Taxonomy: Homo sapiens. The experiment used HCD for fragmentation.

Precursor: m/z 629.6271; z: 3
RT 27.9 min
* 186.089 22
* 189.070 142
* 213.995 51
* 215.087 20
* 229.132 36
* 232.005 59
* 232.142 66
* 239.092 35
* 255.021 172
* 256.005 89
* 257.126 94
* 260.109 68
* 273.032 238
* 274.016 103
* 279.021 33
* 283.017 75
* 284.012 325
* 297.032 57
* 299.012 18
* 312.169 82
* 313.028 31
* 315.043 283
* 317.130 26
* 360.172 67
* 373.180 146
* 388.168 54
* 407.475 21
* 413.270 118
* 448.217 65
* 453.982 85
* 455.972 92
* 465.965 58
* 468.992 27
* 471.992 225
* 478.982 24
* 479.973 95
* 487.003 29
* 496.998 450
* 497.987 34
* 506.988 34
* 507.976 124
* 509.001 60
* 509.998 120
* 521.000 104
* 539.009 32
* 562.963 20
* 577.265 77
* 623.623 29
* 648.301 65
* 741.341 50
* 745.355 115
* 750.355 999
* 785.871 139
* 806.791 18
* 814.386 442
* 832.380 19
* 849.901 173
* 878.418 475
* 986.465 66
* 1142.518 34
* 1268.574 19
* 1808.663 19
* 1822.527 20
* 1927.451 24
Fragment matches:
y2 232.142
y4 448.217
y5 577.265
y6 648.301
y7 745.355
y7++ 373.180
y8 832.380
y10 986.465
y14++ 750.355
y15++ 785.871
y16++ 814.386
y17++ 849.901
y18++ 878.418
b2 189.070
b3 260.109
b4 317.130
b5 388.168
b12 1142.518
y14-H2O++ 741.341
a5 360.172
parent-H2O+++ 623.623
internal-GAG 186.089
internal-GAGA 257.126
Likeliest peptide: MGAGAPMREPGSPAESEGR (prob. 0.99)
Chemical formula: C75H123N25O28S2
Theoretical neutral mass: 1885.8411 Da
Precursor error: +9.7 ppm
Explained intensity: 49%
From protein: Signal peptide peptidase-like 2B (SPPL2B, Q8TCT7)
Measured neutral mass: 1885.859 Da
Order not fixed by the main ion series: P6-E9, P10-G11, S16-E17, G18-R19